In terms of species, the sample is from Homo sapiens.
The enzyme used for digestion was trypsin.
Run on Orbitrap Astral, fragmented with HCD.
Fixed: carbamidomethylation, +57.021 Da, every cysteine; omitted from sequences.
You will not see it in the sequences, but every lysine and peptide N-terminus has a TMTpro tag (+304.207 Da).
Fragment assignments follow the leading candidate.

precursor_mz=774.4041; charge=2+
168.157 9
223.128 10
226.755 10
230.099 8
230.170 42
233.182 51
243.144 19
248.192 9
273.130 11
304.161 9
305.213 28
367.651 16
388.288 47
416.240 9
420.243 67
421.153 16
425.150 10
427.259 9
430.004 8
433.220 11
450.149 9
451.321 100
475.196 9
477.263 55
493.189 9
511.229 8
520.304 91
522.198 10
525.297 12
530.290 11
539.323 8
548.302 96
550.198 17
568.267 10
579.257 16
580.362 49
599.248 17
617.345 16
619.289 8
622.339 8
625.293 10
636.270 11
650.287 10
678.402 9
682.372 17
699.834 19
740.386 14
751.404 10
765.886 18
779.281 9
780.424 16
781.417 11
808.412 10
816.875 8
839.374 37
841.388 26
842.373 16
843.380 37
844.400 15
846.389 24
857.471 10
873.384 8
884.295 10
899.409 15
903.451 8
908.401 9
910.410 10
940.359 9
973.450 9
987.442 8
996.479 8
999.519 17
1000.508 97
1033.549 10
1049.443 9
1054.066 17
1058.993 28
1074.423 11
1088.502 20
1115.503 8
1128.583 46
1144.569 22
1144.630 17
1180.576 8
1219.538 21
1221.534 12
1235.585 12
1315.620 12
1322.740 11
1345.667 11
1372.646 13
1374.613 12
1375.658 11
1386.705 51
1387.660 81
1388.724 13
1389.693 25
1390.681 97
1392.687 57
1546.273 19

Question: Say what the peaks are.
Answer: 451.321 y1; 1000.508 y5; 548.302 b3; 520.304 a3; 420.243 b1; 477.263 b2; 580.362 y2; 1128.583 y7; 305.213 cleaved tag; 765.886 p-NH3^2; 550.198 int. PYCE; 421.153 int. PYC; 780.424 a5; 740.386 y3; 530.290 b3-H2O; 808.412 b5; 903.451 y4

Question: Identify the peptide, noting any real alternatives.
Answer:
1. DGAPYCEK (0.99)

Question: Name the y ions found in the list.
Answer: y1, y2, y3, y4, y5 and y7.

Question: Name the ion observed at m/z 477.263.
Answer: At m/z 477.263: b2, corresponding to the first 2 residues (DG), charge 1+.

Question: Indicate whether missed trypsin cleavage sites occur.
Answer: Zero.